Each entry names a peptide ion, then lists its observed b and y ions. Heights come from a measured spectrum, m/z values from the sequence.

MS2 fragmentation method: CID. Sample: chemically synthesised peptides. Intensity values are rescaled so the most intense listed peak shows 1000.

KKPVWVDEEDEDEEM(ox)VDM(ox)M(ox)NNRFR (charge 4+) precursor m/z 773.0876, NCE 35
[1728.7599 1] = b14
[1599.7173 2] = b13
[1490.6185 1] = y11
[1384.5779 3] = b22 2+
[1368.5465 7] = y21 2+
[1361.5759 4] = y10
[1355.6478 14] = b11
[1319.0123 25] = y20 2+
[1306.5273 8] = b21 2+
[1249.5059 8] = b20 2+
[1226.6052 63] = b10
[1214.5405 17] = y9
[1192.4844 13] = b19 2+
[1176.4385 386] = y18 2+
[1118.9667 263] = b18 2+
[1118.9250 263] = y17 2+
[1115.4720 14] = y8
[1111.5782 98] = b9
[1054.4037 349] = y16 2+
[1000.4451 31] = y7
[989.8824 1000] = y15 2+
[987.9355 87] = b16 2+
[987.7494 87] = y23 3+
[982.5356 131] = b8
[972.4105 39] = b23 3+
[945.0510 255] = y22 3+
[938.4013 63] = b15 2+
[932.3690 451] = y14 2+
[923.3876 218] = b22 3+
[912.7001 19] = y21 3+
[879.6773 137] = y20 3+
[871.3539 24] = b21 3+
[867.8477 617] = y13 2+
[864.8836 82] = b14 2+
[853.4930 156] = b7
[853.4097 156] = y6
[833.3397 32] = b20 3+
[817.6509 50] = y19 3+
[810.3342 346] = y12 2+
[800.3623 150] = b13 2+
[795.3253 16] = b19 3+
[784.6281 31] = y18 3+
[746.3135 359] = b18 3+
[746.2858 359] = y17 3+
[745.8129 349] = y11 2+
[738.4661 254] = b6
[735.8410 285] = b12 2+
[706.3743 73] = y5
[703.2715 45] = y16 3+
[697.3018 82] = b17 3+
[681.2916 248] = y10 2+
[678.3275 236] = b11 2+
[660.2574 100] = y15 3+
[639.3977 109] = b5
[621.9150 24] = y14 3+
[613.8062 156] = b10 2+
[607.7739 135] = y9 2+
[592.3314 19] = y4
[558.2397 134] = y8 2+
[556.2928 197] = b9 2+
[540.5585 67] = y12 3+
[533.9106 44] = b13 3+
[500.7262 203] = y7 2+
[497.5443 22] = y11 3+
[491.7715 75] = b8 2+
[490.8964 25] = b12 3+
[478.2885 12] = y3
[454.5302 49] = y10 3+
[453.3184 76] = b4
[427.2502 152] = b7 2+
[427.2085 152] = y6 2+
[409.5399 16] = b10 3+
[372.4955 13] = y8 3+
[371.1976 12] = b9 3+
[369.7367 63] = b6 2+
[354.2500 20] = b3
[334.1532 12] = y7 3+
[328.1834 14] = b8 3+
[322.1874 35] = y2
[320.2025 15] = b5 2+
[285.1692 7] = b7 3+
[285.1414 7] = y6 3+
[257.1972 24] = b2
[236.1296 1] = y5 3+
[227.1628 11] = b4 2+

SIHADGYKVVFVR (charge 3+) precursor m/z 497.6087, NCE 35
[1217.6313 1] = b11
[1153.6365 1] = y10
[1082.5994 11] = y9
[1070.5629 1] = b10
[971.4945 5] = b9
[967.5724 6] = y8
[910.5509 1] = y7
[872.4261 70] = b8
[747.4875 9] = y6
[744.3311 125] = b7
[702.3933 6] = y12 2+
[658.8535 10] = b12 2+
[645.8513 1000] = y11 2+
[619.3926 190] = y5
[609.3193 10] = b11 2+
[581.2678 11] = b6
[577.3218 398] = y10 2+
[541.8033 43] = y9 2+
[535.7851 39] = b10 2+
[524.2463 109] = b5
[520.3242 268] = y4
[486.2509 138] = b9 2+
[484.2898 333] = y8 2+
[455.7791 5] = y7 2+
[436.7167 32] = b8 2+
[421.2558 168] = y3
[409.2194 16] = b4
[374.2474 28] = y6 2+
[372.6692 5] = b7 2+
[338.1823 71] = b3
[310.2000 31] = y5 2+
[291.1375 1] = b6 2+
[274.1874 9] = y2
[260.6657 5] = y4 2+
[211.1315 1] = y3 2+
[205.1133 1] = b4 2+
[201.1234 42] = b2
[175.1190 10] = y1

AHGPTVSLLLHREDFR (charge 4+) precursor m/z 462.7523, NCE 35
[989.5778 3] = b10
[876.4938 45] = b9
[859.4169 3] = y6
[820.4493 1] = y14 2+
[763.4097 100] = b8
[743.4122 30] = y12 2+
[722.3580 7] = y5
[706.3939 3] = b13 2+
[692.8884 89] = y11 2+
[650.3256 139] = b7
[643.3542 1000] = y10 2+
[599.8382 477] = y9 2+
[592.9883 61] = y15 3+
[566.2569 35] = y4
[563.2936 272] = b6
[558.6301 58] = b15 3+
[547.3020 777] = y14 3+
[543.2961 908] = y8 2+
[528.2949 94] = y13 3+
[509.6073 212] = b14 3+
[495.9439 28] = y12 3+
[495.2926 7] = b10 2+
[486.7541 477] = y7 2+
[471.2650 21] = b13 3+
[438.7505 79] = b9 2+
[437.2143 89] = y3
[430.2121 473] = y6 2+
[429.2386 728] = y10 3+
[428.2508 41] = b12 3+
[400.2279 133] = y9 3+
[382.2085 72] = b8 2+
[376.2171 29] = b11 3+
[363.1775 31] = b4
[362.5332 172] = y8 3+
[361.6826 121] = y5 2+
[325.6665 53] = b7 2+
[324.8385 39] = y7 3+
[322.1874 379] = y2
[287.1438 8] = y6 3+
[282.1505 20] = b6 2+
[266.1248 23] = b3
[241.4575 6] = y5 3+
[219.1108 15] = y3 2+
[209.1033 173] = b2
[175.1190 27] = y1

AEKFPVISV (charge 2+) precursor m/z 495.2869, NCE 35
[918.5295 7] = y8
[872.4876 135] = b8
[789.4869 367] = y7
[785.4556 1000] = b7
[672.3715 329] = b6
[661.3920 167] = y6
[573.3031 24] = b5
[514.3235 173] = y5
[476.2504 104] = b4
[459.7684 15] = y8 2+
[417.2708 18] = y4
[395.2471 2] = y7 2+
[393.2314 56] = b7 2+
[336.6894 6] = b6 2+
[329.1819 65] = b3
[318.2024 115] = y3
[287.1552 1] = b5 2+
[205.1183 532] = y2
[201.0870 163] = b2

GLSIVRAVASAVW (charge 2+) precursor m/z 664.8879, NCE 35
[1158.6630 3] = y11
[1124.6786 390] = b12
[1071.6310 4] = y10
[1025.6102 386] = b11
[958.5469 20] = y9
[954.5731 152] = b10
[867.5411 325] = b9
[859.4785 23] = y8
[796.5040 292] = b8
[703.3774 16] = y7
[697.4355 42] = b7
[636.3771 12] = y12 2+
[632.3402 18] = y6
[626.3984 44] = b6
[579.8351 5] = y11 2+
[562.8430 1000] = b12 2+
[536.3191 3] = y10 2+
[533.2719 131] = y5
[513.3087 419] = b11 2+
[479.7771 1] = y9 2+
[477.7902 52] = b10 2+
[470.2973 12] = b5
[462.2347 123] = y4
[434.2742 7] = b9 2+
[430.2429 1] = y8 2+
[375.2027 33] = y3
[371.2289 3] = b4
[304.1656 117] = y2
[258.1448 32] = b3
[205.0972 71] = y1